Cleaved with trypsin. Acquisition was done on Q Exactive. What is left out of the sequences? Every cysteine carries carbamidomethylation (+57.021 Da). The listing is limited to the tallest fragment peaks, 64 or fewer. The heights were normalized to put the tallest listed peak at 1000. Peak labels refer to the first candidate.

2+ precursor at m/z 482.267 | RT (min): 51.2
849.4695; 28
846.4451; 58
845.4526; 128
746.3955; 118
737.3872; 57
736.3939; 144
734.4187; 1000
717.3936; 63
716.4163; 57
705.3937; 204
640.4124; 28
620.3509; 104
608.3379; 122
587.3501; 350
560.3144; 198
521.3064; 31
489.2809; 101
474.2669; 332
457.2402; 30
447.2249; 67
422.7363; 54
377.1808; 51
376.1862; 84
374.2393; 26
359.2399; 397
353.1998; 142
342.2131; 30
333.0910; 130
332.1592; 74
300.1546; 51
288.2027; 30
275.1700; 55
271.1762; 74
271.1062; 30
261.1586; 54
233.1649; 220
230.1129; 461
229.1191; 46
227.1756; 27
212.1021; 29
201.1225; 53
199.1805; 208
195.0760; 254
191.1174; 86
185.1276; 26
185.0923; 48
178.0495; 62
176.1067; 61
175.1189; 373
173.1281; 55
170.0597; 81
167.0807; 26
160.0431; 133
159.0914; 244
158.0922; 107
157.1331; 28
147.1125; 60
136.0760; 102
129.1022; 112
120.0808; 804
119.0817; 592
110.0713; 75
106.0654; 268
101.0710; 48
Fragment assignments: 175.1189 is y1, 288.2027 is y2, 359.2399 is y3, 474.2669 is y4, 587.3501 is y5, 734.4187 is y6, 230.1129 is b2, 377.1808 is b3, 158.0922 is y1-NH3, 271.1762 is y2-NH3, 342.2131 is y3-NH3, 457.2402 is y4-NH3, 717.3936 is y6-NH3, 845.4526 is y7-NH3, 422.7363 is y7-H2O^2+, 212.1021 is b2-H2O, 157.1331 is internal AL-CO, 185.1276 is internal AL, 201.1225 is internal LD-CO, 229.1191 is internal LD, 233.1649 is internal FL-CO, 261.1586 is internal FL, 300.1546 is internal LDA, 376.1862 is internal FLD, 447.2249 is internal FLDA, 101.0710 is Q immonium, 120.0808 is F immonium
Top hit: TQFLDALR
Est. probability: 0.99
Theoretical neutral mass: 962.5185 Da | Explained intensity: 54% | Backbone bonds with an ion: 6 of 7